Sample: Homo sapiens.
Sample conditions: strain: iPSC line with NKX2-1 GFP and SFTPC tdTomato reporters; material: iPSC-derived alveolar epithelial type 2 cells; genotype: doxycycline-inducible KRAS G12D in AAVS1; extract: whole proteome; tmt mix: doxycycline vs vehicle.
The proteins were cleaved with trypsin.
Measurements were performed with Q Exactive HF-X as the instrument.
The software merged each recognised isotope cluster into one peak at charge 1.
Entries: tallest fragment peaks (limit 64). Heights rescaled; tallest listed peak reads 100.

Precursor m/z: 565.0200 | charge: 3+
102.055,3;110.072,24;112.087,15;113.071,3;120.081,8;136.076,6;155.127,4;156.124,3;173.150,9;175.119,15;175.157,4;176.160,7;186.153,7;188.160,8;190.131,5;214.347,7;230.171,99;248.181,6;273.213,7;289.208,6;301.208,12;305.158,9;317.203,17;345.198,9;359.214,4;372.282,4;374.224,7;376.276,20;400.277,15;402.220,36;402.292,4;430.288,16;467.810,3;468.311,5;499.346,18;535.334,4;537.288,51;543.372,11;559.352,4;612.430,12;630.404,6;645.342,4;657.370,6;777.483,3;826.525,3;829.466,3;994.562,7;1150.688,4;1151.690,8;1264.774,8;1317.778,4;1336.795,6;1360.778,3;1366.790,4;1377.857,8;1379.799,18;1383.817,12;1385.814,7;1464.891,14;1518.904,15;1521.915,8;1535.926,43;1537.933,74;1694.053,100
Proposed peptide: (+229.16)-SLLSESNK(+229.16)K(+229.16)
Conf.: 90%
Modified residues: a TMT 6/10/11-plex tag on the N-terminus, a TMT 6/10/11-plex tag on K8 and a TMT 6/10/11-plex tag on K9; Elemental formula: C66[13C]12H136N15[15N]3O22; Mass error: -0.5 ppm; Order not fixed by the main ion series: S6-K8
Fragment ions:
102.055,3 E immonium;110.072,24 none;112.087,15 none;113.071,3 none;120.081,8 none;136.076,6 none;155.127,4 none;156.124,3 none;173.150,9 none;175.119,15 none;175.157,4 none;176.160,7 none;186.153,7 none;188.160,8 none;190.131,5 none;214.347,7 none;230.171,99 whole tag;248.181,6 none;273.213,7 none;289.208,6 a1;301.208,12 none;305.158,9 none;317.203,17 b1;345.198,9 none;359.214,4 none;372.282,4 none;374.224,7 none;376.276,20 y1;400.277,15 none;402.220,36 none;402.292,4 a2;430.288,16 b2;467.810,3 y4++;468.311,5 none;499.346,18 none;535.334,4 none;537.288,51 none;543.372,11 b3;559.352,4 none;612.430,12 none;630.404,6 b4;645.342,4 none;657.370,6 none;777.483,3 none;826.525,3 none;829.466,3 none;994.562,7 none;1150.688,4 y6;1151.690,8 none;1264.774,8 none;1317.778,4 b8;1336.795,6 none;1360.778,3 none;1366.790,4 none;1377.857,8 none;1379.799,18 none;1383.817,12 none;1385.814,7 none;1464.891,14 none;1518.904,15 none;1521.915,8 none;1535.926,43 none;1537.933,74 none;1694.053,100 none